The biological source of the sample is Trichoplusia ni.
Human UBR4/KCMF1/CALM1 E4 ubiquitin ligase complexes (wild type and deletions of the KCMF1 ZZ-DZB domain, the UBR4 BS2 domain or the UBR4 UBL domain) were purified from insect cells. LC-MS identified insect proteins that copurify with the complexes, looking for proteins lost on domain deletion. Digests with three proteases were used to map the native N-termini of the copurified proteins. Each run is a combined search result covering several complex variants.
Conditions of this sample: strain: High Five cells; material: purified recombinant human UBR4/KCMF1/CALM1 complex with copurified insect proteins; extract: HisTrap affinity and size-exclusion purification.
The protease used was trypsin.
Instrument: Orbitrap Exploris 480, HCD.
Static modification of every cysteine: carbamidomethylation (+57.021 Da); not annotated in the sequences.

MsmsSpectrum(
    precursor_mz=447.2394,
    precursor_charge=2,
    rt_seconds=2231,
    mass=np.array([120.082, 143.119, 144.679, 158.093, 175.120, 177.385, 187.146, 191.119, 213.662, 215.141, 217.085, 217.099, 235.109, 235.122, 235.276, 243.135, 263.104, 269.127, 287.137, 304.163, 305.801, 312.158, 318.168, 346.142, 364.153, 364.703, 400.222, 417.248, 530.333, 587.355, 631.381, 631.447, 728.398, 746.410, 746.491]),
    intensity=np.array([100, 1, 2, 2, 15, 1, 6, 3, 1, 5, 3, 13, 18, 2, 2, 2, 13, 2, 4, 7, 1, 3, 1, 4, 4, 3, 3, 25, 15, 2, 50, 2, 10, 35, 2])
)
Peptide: FDTLLER
Probability correct: 0.99
Other candidates: none in contention
PTMs: none; Elemental formula: C40H64N10O13; Mass error: -1.3 ppm; Explained intensity: 89%; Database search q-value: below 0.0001; Protein match: Eukaryotic translation initiation factor 4 gamma 3 isoform X1 (LOC113495640, A0A7E5VPR5); Neutral mass: 892.464 Da; Order not fixed by the main ion series: none
Marked peaks: 175.120 (y1) | 304.163 (y2) | 417.248 (y3) | 530.333 (y4) | 631.381 (y5) | 746.410 (y6) | 263.104 (b2) | 364.153 (b3) | 158.093 (y1-NH3) | 287.137 (y2-NH3) | 400.222 (y3-NH3) | 728.398 (y6-H2O) | 364.703 (y6-H2O(2+)) | 346.142 (b3-H2O) | 235.109 (a2) | 187.146 (internal TL-CO) | 215.141 (internal TL) | 217.085 (internal DT) | 243.135 (internal LE) | 120.082 (immonium F)